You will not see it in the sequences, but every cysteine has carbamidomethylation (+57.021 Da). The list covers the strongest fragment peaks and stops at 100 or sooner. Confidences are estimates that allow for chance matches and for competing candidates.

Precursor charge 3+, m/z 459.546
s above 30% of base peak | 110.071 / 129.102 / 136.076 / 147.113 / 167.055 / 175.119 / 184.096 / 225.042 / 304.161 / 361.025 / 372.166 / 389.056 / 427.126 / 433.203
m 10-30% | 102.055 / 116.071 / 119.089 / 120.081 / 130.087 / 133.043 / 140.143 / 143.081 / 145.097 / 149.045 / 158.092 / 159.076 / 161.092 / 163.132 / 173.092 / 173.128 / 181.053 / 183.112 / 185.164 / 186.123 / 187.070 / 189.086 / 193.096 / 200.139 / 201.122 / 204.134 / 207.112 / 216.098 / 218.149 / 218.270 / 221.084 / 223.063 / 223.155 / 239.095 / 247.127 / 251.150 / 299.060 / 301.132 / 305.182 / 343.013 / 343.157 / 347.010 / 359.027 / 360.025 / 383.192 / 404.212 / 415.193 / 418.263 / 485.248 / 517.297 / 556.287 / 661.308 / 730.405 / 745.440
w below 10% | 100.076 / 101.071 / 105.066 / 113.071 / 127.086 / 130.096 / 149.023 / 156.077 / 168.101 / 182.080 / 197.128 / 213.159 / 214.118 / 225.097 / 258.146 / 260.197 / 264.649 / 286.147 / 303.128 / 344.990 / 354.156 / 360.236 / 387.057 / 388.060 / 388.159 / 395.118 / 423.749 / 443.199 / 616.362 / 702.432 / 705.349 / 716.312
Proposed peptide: AYHLACK[Succinyl]EER [high, 99%]
Modifications: succinylation on K7
Formula: C58H89N17O20S
Calculated mass: 1375.6190 Da
Explained intensity: 25%
Backbone bonds with an ion: 7 of 9
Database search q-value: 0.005
Source protein: Protein kinase C and casein kinase substrate in neurons protein 1 (Pacsin1, Q61644)
Position in protein: 156-165
Precursor neutral mass: 1375.616 Da
Fragment annotation: 175.119 y(1) | 304.161 y(2) | 433.203 y(3) | 661.308 y(4) | 372.166 b(3) | 485.248 b(4) | 556.287 b(5) | 716.312 b(6) | 158.092 y(1)-NH3 | 286.147 y(2)-H2O | 415.193 y(3)-H2O | 354.156 b(3)-H2O | 207.112 a(2) | 102.055 E immonium | 110.071 H immonium | 133.043 C(cam) immonium | 136.076 Y immonium

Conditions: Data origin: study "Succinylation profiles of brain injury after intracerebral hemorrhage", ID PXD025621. The biological source of the sample is Mus musculus. The study asks how lysine succinylation of brain proteins changes after intracerebral hemorrhage in mice. Hemorrhage was induced by collagenase injection into the left striatum, with saline-injected sham controls. Brain tissue was taken 3 days later for label-free quantitative succinylproteomics, with three biological replicates per group. Sample conditions: strain: C57BL/6; material: brain tissue; treatment: sham (saline injection); time: 3 days after surgery; extract: succinyllysine-enriched peptides. The peptides result from digestion with trypsin. Run on Q Exactive HF, fragmented with HCD.